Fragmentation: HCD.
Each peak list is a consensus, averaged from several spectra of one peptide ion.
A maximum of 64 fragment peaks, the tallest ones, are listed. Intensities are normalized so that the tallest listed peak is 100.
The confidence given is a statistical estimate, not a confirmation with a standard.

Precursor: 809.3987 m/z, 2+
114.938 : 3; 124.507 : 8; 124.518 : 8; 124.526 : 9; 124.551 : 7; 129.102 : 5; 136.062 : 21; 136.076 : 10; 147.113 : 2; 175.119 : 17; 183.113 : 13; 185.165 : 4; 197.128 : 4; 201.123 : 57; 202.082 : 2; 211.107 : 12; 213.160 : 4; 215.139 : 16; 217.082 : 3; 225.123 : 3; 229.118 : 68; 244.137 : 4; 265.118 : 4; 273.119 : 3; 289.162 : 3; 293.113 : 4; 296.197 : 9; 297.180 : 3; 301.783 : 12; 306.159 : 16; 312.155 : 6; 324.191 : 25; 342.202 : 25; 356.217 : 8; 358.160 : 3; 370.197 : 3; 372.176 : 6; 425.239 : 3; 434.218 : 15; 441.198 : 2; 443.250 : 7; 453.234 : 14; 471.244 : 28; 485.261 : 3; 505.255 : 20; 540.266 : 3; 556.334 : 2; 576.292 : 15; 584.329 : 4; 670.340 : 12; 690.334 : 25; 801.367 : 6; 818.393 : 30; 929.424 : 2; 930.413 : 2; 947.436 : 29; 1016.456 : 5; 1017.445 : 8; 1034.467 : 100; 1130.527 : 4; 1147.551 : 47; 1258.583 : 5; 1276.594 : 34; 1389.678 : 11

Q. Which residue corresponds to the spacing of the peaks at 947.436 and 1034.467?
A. The step is 87.031; serine (S) has residue mass 87.032 and matches it.

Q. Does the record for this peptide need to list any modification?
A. No, there is none to report.

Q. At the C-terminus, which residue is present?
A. R, arginine.

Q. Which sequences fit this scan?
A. EVIELSEQNAAQMR - 0.99

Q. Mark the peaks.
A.
m/z 175.119: y1
m/z 185.165: int VI-CO
m/z 201.123: a2
m/z 211.107: b2-H2O
m/z 213.160: int VI
m/z 217.082: int SE
m/z 229.118: b2
m/z 306.159: y2
m/z 324.191: b3-H2O
m/z 342.202: b3
m/z 356.217: int IEL
m/z 434.218: y3
m/z 443.250: a4
m/z 453.234: b4-H2O
m/z 471.244: b4
m/z 505.255: y4
m/z 556.334: a5
m/z 576.292: y5
m/z 584.329: b5
m/z 690.334: y6
m/z 801.367: y7-NH3
m/z 818.393: y7
m/z 929.424: y8-H2O
m/z 930.413: y8-NH3
m/z 947.436: y8
m/z 1016.456: y9-H2O
m/z 1017.445: y9-NH3
m/z 1034.467: y9
m/z 1130.527: y10-NH3
m/z 1147.551: y10
m/z 1258.583: y11-H2O
m/z 1276.594: y11
m/z 1389.678: y12

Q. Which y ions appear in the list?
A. y1, y2, y3, y4, y5, y6, y7, y8, y9, y10, y11 and y12.